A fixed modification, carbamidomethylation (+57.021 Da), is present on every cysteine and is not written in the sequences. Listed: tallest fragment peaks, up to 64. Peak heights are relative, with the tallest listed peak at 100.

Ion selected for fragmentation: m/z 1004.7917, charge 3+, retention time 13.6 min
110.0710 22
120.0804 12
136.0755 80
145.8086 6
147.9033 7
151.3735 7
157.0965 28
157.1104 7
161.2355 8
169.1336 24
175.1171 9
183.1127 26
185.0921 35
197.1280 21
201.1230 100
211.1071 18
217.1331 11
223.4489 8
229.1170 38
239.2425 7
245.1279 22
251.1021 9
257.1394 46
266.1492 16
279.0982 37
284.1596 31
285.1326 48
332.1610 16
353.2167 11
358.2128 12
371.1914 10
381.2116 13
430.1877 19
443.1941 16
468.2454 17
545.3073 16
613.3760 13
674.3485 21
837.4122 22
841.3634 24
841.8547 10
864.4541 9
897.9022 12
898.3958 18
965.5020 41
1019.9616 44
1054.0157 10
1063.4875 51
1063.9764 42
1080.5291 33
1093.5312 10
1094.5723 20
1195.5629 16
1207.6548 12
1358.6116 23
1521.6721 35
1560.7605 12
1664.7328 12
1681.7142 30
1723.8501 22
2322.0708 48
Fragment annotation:
Imm-F	120.0804
Imm-Y	136.0755
int(PS-CO)	157.0965
int(PV-CO)	169.1336
y1	175.1171
int(PS)	185.0921
int(PV)	197.1280
a2	201.1230
b2-H2O	211.1071
int(PF-CO)	217.1331
b2	229.1170
int(PF)	245.1279
int(YD-CO)	251.1021
int(SPV-H2O)	266.1492
int(YD)	279.0982
int(SPV)	284.1596
int(SPF)	332.1610
int(PFI)	358.2128
int(EIQ)	371.1914
int(PSPV)	381.2116
int(PSPVS)	468.2454
y4	545.3073
y5	674.3485
y6	837.4122
y12++	841.3634
y13++	897.9022
y13++ iso1	898.3958
y7	965.5020
y15++	1019.9616
y16++	1063.4875
y8	1080.5291
y9	1195.5629
y10	1358.6116
y11	1521.6721
y12	1681.7142
y18	2322.0708
Proposed peptides:
1) EVYDPSPVSPFICYYDDKYEIQER: 99%
Precursor error: -0.1 ppm | Share of listed intensity explained: 71% | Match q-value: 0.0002 | Measured neutral mass: 3011.353 Da | Order taken from the database: E1-V2, Y3-S6, P7-V8, P10-F11, I21-E23

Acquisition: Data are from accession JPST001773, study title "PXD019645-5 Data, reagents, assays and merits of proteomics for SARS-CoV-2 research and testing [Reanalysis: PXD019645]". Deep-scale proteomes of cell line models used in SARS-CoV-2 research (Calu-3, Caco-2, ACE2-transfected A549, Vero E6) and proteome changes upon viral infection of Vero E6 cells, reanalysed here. Protease for the digest: trypsin. Recorded on Orbitrap Fusion Lumos.